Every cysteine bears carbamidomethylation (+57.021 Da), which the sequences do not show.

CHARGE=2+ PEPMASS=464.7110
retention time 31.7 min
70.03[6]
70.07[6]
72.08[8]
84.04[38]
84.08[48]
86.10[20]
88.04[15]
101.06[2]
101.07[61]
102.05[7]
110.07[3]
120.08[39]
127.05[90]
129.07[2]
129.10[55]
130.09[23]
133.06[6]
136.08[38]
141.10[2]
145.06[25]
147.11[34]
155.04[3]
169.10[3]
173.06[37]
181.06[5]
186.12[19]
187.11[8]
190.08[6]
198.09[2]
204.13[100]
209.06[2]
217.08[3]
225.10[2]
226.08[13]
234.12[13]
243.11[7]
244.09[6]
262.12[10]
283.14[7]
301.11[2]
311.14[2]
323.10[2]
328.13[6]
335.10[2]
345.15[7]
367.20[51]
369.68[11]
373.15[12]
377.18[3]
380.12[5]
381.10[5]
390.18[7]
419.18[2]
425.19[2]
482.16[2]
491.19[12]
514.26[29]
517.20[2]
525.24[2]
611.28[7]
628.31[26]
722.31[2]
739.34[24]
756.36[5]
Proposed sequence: GDQNFYGK (99%)
Molecular formula: C41H57N11O14 | Monoisotopic mass: 927.4086 Da | Intensity explained: 74% | Bond coverage: 6 of 7
Fragment matches: Q-NH3 immonium = 84.04 | K-NH3 immonium = 84.08 | D immonium = 88.04 | Q immonium = 101.07 | F immonium = 120.08 | y(1)-H2O = 129.10 | y(1)-NH3 = 130.09 | Y immonium = 136.08 | a(2) = 145.06 | y(1) = 147.11 | b(2)-H2O = 155.04 | b(2) = 173.06 | y(2)-H2O = 186.12 | y(2)-NH3 = 187.11 | y(2) = 204.13 | internal-NF-CO = 234.12 | internal-QN = 243.11 | internal-DQ = 244.09 | internal-NF = 262.12 | internal-FY-CO = 283.14 | b(3) = 301.11 | internal-FY = 311.14 | y(3) = 367.20 | internal-QNF = 390.18 | y(4) = 514.26 | y(5)-NH3 = 611.28 | y(5) = 628.31 | y(6)-NH3 = 739.34 | y(6) = 756.36

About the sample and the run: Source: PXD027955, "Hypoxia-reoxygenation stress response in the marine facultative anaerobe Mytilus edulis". The origin of the sample is Mytilus edulis. Recorded for this sample: material: digestive gland mitochondria; extract: phosphoprotein enrichment; treatment: normoxic control. Protease for the digest: trypsin. The instrument used was Q Exactive.